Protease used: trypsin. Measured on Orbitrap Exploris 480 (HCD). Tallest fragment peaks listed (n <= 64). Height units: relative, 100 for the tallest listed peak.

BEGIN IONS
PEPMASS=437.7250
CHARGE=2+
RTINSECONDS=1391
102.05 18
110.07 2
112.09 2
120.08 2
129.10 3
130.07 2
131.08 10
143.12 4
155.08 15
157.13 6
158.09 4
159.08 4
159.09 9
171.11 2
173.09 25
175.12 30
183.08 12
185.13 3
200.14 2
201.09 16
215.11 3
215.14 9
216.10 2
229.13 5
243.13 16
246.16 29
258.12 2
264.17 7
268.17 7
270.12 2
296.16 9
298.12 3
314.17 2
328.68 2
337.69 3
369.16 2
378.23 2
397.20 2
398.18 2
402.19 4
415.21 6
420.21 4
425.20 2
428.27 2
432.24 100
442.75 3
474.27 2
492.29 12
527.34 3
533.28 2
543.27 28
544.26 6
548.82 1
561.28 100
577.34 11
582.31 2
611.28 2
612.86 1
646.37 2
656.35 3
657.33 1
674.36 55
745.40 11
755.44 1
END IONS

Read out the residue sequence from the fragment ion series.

Neutral precursor mass: 873.435 Da, from m/z 437.7250 at charge 2+.

y ions in order from the C-terminus, measured from water plus a proton (19.018):
y1 175.12: +156.10 = R
y2 246.16: +71.04 = A
y3 432.24: +186.08 = W
y4 561.28: +129.04 = E
y5 674.36: +113.08 = L/I
y6 745.40: +71.04 = A
Interval from the last y ion to the full peptide (MH+): 129.04 = E

We read the b series from the N-terminus, starting from a proton (1.007):
b2 201.09: +200.08 = maybe A + E; order not shown
b3 314.17: +113.08 = L/I

The peptide in the match is EALEWAR, at 873.434 Da by calculation. These steps cannot tell L from I.

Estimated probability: 0.99
Marked peaks:
561.28 y4
432.24 y3
674.36 y5
175.12 y1
246.16 y2
543.27 y4-H2O
173.09 a2
102.05 a1
201.09 b2
243.13 LE internal
183.08 b2-H2O
745.40 y6
296.16 b3-H2O
215.14 LE-CO internal
159.09 imm W
157.13 AL-CO internal
415.21 y3-NH3
229.13 y2-NH3
158.09 y1-NH3
337.69 y5^2+
185.13 AL internal
656.35 y5-H2O
112.09 imm R-NH3
328.68 y5-H2O^2+
425.20 b4-H2O
314.17 b3
611.28 b5-H2O
258.12 WA internal
657.33 y5-NH3